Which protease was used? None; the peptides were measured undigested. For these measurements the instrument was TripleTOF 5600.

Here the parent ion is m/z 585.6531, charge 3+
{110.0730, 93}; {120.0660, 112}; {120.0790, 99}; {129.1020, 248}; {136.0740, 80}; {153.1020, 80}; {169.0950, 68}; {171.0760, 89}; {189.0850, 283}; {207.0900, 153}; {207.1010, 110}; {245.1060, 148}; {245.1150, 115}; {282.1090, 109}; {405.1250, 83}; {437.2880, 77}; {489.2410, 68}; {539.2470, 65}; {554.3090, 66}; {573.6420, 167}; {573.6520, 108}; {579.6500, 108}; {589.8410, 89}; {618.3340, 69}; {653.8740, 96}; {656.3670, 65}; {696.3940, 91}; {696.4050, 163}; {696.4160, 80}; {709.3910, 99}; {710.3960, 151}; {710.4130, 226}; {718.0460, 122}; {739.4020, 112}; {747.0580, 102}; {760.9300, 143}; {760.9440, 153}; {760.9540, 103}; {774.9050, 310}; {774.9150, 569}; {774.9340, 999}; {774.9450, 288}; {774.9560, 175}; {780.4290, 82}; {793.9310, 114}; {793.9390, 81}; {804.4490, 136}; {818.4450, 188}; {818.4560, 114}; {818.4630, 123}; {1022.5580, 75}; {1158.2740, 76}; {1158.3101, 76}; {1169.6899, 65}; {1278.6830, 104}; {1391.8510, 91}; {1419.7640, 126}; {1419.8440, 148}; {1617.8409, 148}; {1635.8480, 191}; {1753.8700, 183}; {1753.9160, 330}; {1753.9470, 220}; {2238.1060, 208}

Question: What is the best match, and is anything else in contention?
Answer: APGVRAVELERQIEST (99%)

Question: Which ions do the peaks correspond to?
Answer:
774.93,b14 2+
189.09,y2-H2O
710.41,b13 2+
1635.85,b15
818.45,b15 2+
1617.84,b15-H2O
1419.84,b13
793.93,y14 2+
120.07,y1
207.10,y2
579.65,p-H2O 3+
653.87,b12 2+
589.84,b11 2+
780.43,b8
1022.56,b10
169.10,b2

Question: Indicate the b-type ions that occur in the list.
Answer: b2, b8, b10, b11, b12, b13, b14 and b15.

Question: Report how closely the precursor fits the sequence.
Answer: The theoretical value, m/z 585.6514, yields a relative error of +3.0 ppm.

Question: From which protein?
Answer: E3 ubiquitin-protein ligase RNF114 (RNF114, Q9Y508), residues 72 to 87.